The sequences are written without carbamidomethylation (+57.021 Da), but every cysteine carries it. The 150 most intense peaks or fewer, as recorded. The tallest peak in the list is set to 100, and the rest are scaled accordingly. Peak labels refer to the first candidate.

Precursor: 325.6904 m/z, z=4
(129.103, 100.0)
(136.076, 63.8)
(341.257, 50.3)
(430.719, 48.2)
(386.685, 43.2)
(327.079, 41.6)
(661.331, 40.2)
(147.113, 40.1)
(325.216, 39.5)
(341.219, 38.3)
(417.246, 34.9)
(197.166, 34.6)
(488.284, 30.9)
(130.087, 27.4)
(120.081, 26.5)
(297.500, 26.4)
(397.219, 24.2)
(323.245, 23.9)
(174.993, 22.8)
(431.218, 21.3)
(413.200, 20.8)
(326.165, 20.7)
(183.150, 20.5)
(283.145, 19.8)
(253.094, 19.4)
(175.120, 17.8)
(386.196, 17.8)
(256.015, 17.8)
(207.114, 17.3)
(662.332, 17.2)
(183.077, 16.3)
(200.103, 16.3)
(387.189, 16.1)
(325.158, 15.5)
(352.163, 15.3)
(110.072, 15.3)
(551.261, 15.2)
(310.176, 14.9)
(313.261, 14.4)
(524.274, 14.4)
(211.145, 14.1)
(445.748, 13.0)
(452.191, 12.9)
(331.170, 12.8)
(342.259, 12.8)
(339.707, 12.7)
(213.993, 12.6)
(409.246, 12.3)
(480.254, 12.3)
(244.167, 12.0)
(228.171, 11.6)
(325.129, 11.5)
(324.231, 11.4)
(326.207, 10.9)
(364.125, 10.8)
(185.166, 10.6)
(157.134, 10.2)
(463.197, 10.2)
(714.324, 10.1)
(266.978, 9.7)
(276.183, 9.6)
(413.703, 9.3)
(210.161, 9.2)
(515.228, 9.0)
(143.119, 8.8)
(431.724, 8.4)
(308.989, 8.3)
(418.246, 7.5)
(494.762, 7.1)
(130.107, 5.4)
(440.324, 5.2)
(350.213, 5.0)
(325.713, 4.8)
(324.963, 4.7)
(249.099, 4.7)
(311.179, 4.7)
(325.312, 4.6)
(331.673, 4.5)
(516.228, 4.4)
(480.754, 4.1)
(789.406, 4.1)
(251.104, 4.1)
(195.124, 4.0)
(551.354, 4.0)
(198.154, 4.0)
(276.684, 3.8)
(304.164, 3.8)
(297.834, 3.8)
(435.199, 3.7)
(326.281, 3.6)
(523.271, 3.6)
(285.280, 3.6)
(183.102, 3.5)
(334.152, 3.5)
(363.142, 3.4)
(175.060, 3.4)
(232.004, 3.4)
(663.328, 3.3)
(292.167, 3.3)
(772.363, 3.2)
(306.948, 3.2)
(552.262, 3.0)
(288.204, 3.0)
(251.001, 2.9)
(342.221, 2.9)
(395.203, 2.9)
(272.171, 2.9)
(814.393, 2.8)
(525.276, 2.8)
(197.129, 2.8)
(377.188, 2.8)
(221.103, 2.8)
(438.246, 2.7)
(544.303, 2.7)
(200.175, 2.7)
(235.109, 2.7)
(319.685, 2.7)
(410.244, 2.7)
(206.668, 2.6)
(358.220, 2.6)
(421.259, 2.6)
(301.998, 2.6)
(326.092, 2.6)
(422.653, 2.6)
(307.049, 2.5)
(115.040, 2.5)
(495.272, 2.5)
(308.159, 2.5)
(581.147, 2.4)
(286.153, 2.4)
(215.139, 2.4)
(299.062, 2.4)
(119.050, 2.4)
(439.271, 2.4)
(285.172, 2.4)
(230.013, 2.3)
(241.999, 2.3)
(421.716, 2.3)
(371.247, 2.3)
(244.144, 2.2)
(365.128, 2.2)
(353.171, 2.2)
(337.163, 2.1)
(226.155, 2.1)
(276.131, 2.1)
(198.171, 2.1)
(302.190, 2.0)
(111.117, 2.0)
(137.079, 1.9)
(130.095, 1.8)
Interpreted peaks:
147.113 y1
310.176 y2
409.246 y3
524.274 y4
661.331 y5
331.170 y5++
395.203 y6++
430.719 y7++
480.254 y8++
228.171 b2
341.257 b3
440.324 b4
129.103 y1-H2O
130.087 y1-NH3
292.167 y2-H2O
772.363 y6-NH3
386.196 y6-H2O++
386.685 y6-NH3++
421.716 y7-H2O++
210.161 b2-H2O
211.145 b2-NH3
323.245 b3-H2O
200.175 a2
313.261 a3
337.163 int(AQH)
352.163 int(HDV)
452.191 int(AQHD)
515.228 int(HDVY)
110.072 immonium H
136.076 immonium Y
130.107 y1-H2O M+1
137.079 immonium Y M+1
311.179 y2 M+1
331.673 y5++ M+1
342.259 b3 M+1
387.189 y6-NH3++ M+1
431.218 y7++ M+1
431.724 y7++ M+2
480.754 y8++ M+1
516.228 int(HDVY) M+1
525.276 y4 M+1
662.332 y5 M+1
Candidate peptides:
#1 KVLVAQHDVYK 0.99
PTMs: none
Calculated mass: 1298.7347 Da
Intensity explained: 45%
Bond coverage: 9 of 10
Protein: Electron transfer flavoprotein subunit alpha, mitochondrial (ETFA, P13804)
Location: 75-85
Species: Homo sapiens
Precursor neutral mass: 1298.732 Da
Residues whose order the peaks leave open: K1-V2

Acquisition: Sampled organism(s): Homo sapiens. Fragmentation technique: HCD.